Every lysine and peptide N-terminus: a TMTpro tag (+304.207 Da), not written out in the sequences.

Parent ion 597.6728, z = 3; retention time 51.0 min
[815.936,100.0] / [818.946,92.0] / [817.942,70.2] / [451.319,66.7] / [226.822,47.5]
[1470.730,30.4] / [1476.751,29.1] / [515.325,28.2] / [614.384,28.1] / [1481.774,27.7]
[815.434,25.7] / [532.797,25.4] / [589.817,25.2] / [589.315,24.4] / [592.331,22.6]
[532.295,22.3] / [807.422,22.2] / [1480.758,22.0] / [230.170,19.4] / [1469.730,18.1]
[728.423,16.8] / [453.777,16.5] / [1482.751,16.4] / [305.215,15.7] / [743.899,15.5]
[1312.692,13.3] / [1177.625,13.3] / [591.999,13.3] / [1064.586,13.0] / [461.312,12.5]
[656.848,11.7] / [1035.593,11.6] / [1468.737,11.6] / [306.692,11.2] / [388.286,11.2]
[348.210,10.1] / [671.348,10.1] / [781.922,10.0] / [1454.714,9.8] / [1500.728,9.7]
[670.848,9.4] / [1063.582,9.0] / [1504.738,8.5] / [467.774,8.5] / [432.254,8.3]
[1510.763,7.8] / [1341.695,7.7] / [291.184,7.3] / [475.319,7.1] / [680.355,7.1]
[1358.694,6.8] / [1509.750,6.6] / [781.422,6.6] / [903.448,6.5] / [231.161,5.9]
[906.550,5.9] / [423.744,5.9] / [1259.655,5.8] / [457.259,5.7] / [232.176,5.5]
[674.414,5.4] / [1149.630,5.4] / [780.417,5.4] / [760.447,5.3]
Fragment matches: y(1) +K 451.319, y(2) +Y 614.384, y(3) +N 728.423, y(8) 1259.655, b(1) +R 461.312, b(1)^2+ 231.161, b(5)^2+ 432.254, b(6)^2+ +A 467.774, b(7) +E 1063.582, b(7)^2+ 532.295, b(8) +N 1177.625, b(8)^2+ 589.315, b(9)^2+ +Y 670.848, y(9)-18 1312.692, y(9)-18^2+ 656.848, b(2)-17 515.325, b(3)-17^2+ 306.692, b(5)-17^2+ 423.744, a(7) 1035.593, a(8) 1149.630, parent-17^3+ 591.999, whole tag 305.215, b(7)^2+ 13C 532.797, b(8)^2+ 13C 589.817, parent-17^3+ 13C 592.331, b(9)^2+ 13C 671.348
Peptide: RAPFSAENYK
Reliability: 99%
Share of listed intensity explained: 37% | Cleavages seen: 7 of 9 | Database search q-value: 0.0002 | From protein: Ferrochelatase (hemH, Q6MHT3) | Species: Bdellovibrio bacteriovorus | Neutral mass: 1789.997 Da | Residues whose order the peaks leave open: P3-S5

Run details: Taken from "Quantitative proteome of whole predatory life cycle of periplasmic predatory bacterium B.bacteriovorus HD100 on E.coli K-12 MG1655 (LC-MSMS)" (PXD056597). The analysed material came from Bdellovibrio bacteriovorus HD100. Sample details: strain: HD100 and K-12 MG1655; material: cell pellet; genotype: wild type; medium: Ca/HEPES buffer. The protein sample was treated with trypsin for digestion. Acquisition instrument: Orbitrap Fusion Lumos.